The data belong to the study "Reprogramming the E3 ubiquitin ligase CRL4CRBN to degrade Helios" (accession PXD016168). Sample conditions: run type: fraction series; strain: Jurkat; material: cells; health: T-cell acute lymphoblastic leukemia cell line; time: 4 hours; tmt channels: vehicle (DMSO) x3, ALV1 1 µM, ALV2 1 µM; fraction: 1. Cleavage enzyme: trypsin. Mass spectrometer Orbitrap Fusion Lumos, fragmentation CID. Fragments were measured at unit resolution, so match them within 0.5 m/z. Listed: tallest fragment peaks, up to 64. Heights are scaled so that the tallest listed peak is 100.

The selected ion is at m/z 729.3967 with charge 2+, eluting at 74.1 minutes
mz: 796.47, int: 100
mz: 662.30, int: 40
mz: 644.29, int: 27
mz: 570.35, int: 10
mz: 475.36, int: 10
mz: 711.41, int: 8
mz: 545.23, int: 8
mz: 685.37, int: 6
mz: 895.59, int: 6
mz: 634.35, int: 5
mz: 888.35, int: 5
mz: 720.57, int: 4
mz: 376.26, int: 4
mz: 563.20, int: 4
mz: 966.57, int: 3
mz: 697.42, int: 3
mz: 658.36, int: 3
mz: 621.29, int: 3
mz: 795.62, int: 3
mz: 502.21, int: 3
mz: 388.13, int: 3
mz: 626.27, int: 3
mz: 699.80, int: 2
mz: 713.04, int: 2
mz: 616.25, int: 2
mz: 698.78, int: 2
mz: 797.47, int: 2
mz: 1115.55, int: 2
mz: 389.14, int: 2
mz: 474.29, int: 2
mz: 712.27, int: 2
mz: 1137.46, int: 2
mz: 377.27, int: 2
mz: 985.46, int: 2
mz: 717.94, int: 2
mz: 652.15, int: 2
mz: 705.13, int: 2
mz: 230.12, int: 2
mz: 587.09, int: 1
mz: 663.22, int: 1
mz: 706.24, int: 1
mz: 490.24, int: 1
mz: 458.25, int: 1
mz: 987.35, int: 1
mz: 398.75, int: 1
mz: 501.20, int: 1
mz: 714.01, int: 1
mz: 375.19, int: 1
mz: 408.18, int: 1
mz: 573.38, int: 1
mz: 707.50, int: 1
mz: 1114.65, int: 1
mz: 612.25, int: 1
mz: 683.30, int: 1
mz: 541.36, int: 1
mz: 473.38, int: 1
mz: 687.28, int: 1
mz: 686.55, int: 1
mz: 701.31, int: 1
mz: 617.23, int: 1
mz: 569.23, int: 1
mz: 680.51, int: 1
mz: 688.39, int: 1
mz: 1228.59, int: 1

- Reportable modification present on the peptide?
  Yes, the peptide is modified: a TMT 6/10/11-plex tag on K12.

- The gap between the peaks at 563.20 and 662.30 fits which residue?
  A residue mass of 99.07, that of valine (V), matches the observed gap of 99.10.

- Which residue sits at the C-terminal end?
  The residue is lysine (K).

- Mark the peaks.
  376.26 [y1]; 545.23 [b6-H2O]; 563.20 [b6]; 570.35 [y3]; 644.29 [b7-H2O]; 662.30 [b7]; 663.22 [b7 13C]; 720.57 [parent-H2O(2+)]; 796.47 [y5]; 797.47 [y5 13C]; 888.35 [b9]; 895.59 [y6]; 966.57 [y7]

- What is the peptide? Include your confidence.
  TADGFAVPEPPK[+229.1629] 0.99

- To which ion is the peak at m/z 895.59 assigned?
  Ion y6 is the peak at m/z 895.59: the last 6 residues (VPEPPK), charge 1+.

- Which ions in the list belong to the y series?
  y1, y3, y5, y6 and y7.

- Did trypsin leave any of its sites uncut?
  Zero.